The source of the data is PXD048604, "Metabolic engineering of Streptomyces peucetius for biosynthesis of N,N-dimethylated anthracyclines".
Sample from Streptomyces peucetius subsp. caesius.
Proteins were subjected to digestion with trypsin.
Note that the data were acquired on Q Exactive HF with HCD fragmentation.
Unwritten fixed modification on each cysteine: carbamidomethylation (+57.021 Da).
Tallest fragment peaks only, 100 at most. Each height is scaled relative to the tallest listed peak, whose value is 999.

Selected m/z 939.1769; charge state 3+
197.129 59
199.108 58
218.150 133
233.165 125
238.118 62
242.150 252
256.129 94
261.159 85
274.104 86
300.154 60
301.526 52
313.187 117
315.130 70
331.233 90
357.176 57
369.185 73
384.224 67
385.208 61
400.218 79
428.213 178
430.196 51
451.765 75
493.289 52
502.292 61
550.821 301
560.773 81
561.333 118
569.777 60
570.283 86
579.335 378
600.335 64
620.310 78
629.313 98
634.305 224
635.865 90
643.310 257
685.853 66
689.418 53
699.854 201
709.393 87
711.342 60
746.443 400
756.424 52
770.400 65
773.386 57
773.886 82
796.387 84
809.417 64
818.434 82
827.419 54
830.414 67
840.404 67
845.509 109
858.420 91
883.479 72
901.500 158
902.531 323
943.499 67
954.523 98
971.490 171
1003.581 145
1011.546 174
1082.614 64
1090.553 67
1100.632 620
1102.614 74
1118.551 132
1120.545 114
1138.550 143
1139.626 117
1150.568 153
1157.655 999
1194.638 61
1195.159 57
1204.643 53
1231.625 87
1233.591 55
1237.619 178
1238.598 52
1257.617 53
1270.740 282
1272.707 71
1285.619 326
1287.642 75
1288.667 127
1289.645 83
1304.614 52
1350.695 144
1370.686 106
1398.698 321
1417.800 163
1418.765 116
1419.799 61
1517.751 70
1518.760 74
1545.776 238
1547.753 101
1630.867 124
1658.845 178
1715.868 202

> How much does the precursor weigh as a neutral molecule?
Applying (m/z − 1.00728) × 3 yields 2814.509 Da.

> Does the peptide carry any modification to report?
No, none.

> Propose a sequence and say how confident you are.
AGIADPDRPTGSFLFLGPTGVGKTELAK
Est. probability: 0.99

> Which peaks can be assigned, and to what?
1157.655: y12
1100.632: y11
746.443: y7
579.335: y12²⁺
1285.619: b13
902.531: y9
1398.698: b14
550.821: y11²⁺
1270.740: y13
643.310: b13²⁺
242.150: b3
1545.776: b15
634.305: b13-H2O²⁺
1715.868: b17
699.854: b14²⁺
1658.845: b16
428.213: b5
1417.800: y14
1003.581: y10
1138.550: b12
218.150: y2
233.165: internal FL-CO
1630.867: a16
561.333: y5
1139.626: y12-H2O
313.187: b4
1120.545: b12-H2O
845.509: y8
256.129: internal PTG
331.233: y3
635.865: y13²⁺
261.159: internal FL
796.387: b8
773.886: b15²⁺ iso1
560.773: b12-H2O²⁺
400.218: a5
451.765: y9²⁺
369.185: internal PDR
1082.614: y11-H2O
238.118: internal PTG-H2O
502.292: y10²⁺
1194.638: y23²⁺
300.154: internal IAD
569.777: b12²⁺
199.108: internal PT
357.176: internal GIAD
773.386: b15²⁺
689.418: y6
1257.617: a13
493.289: y10-H2O²⁺

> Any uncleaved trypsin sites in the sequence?
It contains 1, located after K23.

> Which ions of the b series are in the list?
b3, b4, b5, b8, b12, b13, b14, b15, b16 and b17.

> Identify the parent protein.
Chaperone protein ClpB (clpB, A0ABY6ILD4), residues 595 to 622.